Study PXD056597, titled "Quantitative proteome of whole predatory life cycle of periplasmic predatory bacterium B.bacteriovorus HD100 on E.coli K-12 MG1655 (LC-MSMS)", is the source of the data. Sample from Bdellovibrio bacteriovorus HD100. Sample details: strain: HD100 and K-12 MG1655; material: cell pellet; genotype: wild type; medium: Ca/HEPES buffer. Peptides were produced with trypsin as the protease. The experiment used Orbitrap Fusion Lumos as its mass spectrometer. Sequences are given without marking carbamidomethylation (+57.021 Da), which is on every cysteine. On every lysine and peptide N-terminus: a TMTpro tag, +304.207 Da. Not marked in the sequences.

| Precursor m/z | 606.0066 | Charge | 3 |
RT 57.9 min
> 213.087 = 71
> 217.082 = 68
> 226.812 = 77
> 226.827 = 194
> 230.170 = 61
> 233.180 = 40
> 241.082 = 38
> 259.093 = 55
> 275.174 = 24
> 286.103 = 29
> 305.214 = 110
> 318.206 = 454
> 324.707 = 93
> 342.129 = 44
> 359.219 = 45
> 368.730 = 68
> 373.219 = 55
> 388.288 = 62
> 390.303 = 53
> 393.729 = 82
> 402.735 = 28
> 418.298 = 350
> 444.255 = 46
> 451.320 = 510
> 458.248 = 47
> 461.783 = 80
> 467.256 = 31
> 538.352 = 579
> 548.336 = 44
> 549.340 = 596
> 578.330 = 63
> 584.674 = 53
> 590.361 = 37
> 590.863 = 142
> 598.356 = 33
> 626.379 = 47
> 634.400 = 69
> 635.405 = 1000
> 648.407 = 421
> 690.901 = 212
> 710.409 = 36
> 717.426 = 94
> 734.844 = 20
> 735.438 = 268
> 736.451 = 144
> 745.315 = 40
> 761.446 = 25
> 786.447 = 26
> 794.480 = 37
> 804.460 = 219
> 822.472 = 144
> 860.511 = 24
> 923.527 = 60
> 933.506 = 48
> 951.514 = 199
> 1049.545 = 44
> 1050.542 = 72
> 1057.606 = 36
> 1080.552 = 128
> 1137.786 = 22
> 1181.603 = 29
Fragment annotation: 451.320 = y1+ +K; 538.352 = y2+ +S; 635.405 = y3+ +P; 318.206 = y3++; 736.451 = y4+ +T; 368.730 = y4++; 418.298 = b1+ +I; 549.340 = b2+ +M; 648.407 = b3+ +V; 735.438 = b4+ +S; 822.472 = b5+ +S; 951.514 = b6+ +E; 1080.552 = b7+ +E; 1181.603 = b8+ +T; 717.426 = b4-H2O+; 804.460 = b5-H2O+; 933.506 = b6-H2O+; 390.303 = a1+; 794.480 = a5+; 217.082 = internal-SE; 241.082 = internal-EE-H2O; 259.093 = internal-EE; 305.214 = whole tag
Interpretation: IMVSSEETPSK, secure
Calculated monoisotopic mass: 1814.9945 Da
Mass error: +1.9 ppm
Explained intensity: 72%
Cleavages seen: 10 of 10
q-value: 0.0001
Protein: histidine kinase (Bd3359, Q6MI20)
Species: Bdellovibrio bacteriovorus
Order not shown by the fragments: none